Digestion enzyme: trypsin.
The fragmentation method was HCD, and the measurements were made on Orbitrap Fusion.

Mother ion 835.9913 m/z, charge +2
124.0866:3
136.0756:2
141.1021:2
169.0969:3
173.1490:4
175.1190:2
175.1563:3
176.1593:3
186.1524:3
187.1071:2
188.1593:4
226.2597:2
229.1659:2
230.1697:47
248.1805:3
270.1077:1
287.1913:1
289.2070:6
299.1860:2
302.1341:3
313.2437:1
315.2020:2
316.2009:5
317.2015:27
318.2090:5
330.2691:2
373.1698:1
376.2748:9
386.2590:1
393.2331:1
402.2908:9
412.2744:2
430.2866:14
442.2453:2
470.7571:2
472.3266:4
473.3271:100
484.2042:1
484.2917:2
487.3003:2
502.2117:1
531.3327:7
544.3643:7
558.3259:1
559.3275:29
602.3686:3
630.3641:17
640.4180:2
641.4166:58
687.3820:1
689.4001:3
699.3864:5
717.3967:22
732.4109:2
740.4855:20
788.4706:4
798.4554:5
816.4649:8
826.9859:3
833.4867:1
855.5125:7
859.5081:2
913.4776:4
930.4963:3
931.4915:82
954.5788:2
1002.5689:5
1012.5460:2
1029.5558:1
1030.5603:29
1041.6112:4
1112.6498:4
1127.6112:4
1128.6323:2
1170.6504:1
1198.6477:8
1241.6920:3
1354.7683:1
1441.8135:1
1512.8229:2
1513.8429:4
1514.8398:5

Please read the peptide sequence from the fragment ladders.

For precursor m/z 835.9913 and charge 2+: neutral mass 1669.968 Da.

We read the y series from the C-terminus, starting from water plus a proton (19.018):
y1 376.2748: +357.2570 = K(+229.16)
y2 473.3271: +97.0523 = P
y3 544.3643: +71.0372 = A
y4 641.4166: +97.0523 = P
y5 740.4855: +99.0689 = V
y6 855.5125: +115.0270 = D
y7 954.5788: +99.0663 = V
y8 1041.6112: +87.0324 = S
y9 1112.6498: +71.0386 = A
y10 1241.6920: +129.0422 = E
y11 1354.7683: +113.0763 = L/I
Last y ion to whole peptide (MH+): 316.21 = S with the terminal +229.16

b series, N-terminal residue first, counted from a proton (1.007):
b1 317.2015: +316.1942 = S with the terminal +229.16
b2 430.2866: +113.0851 = L/I
b3 559.3275: +129.0409 = E
b4 630.3641: +71.0366 = A
b5 717.3967: +87.0326 = S
b6 816.4649: +99.0682 = V
b7 931.4915: +115.0266 = D
b8 1030.5603: +99.0688 = V
b9 1127.6112: +97.0509 = P
b10 1198.6477: +71.0365 = A
Delta (MH+ - H2O - last b): 454.32 = perhaps K(+229.16) + P (order unknown)

Peptide: [TMT6plex]-SIEASVDVPAPK[TMT6plex] | calculated mass: 1669.966 Da. The mass differences alone cannot distinguish L from I.

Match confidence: high
Labelled peaks: internal PA-28 at 141.10 | internal PA at 169.10 | internal SV at 187.11 | whole tag at 230.17 | a(1) at 289.21 | internal SVD at 302.13 | b(1) at 317.20 | internal ASVD at 373.17 | y(1) at 376.27 | a(2) at 402.29 | b(2)-18 at 412.27 | b(2) at 430.29 | y(2) at 473.33 | a(3) at 531.33 | y(3) at 544.36 | b(3) at 559.33 | a(4) at 602.37 | b(4) at 630.36 | y(4) at 641.42 | a(5) at 689.40 | b(5)-18 at 699.39 | b(5) at 717.40 | y(5) at 740.49 | a(6) at 788.47 | b(6)-18 at 798.46 | b(6) at 816.46 | parent-18^2 at 826.99 | y(6) at 855.51 | b(7)-18 at 913.48 | b(7) at 931.49 | y(7) at 954.58 | a(8) at 1002.57 | b(8)-18 at 1012.55 | b(8) at 1030.56 | y(8) at 1041.61 | y(9) at 1112.65 | b(9) at 1127.61 | a(10) at 1170.65 | b(10) at 1198.65 | y(10) at 1241.69 | y(11) at 1354.77